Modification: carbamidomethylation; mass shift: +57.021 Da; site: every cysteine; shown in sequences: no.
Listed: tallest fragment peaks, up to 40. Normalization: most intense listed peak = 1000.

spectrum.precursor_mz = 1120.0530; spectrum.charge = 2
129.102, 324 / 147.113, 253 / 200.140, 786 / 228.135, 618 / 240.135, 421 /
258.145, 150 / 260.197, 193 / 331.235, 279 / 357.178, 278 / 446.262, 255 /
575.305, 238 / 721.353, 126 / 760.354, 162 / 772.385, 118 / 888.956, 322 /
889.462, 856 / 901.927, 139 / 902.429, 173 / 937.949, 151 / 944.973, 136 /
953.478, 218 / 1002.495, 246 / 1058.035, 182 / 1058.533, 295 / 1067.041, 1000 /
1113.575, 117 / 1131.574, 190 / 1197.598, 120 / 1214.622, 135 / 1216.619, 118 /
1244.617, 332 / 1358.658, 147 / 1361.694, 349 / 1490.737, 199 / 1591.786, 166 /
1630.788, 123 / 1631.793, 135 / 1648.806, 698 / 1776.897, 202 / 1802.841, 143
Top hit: none found

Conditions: The biological material was derived from Borreliella burgdorferi. Conditions of this sample: run type: fraction series; strain: B31-5A4; extract: total proteome, high pH reversed-phase fractionation; fraction: fraction 11.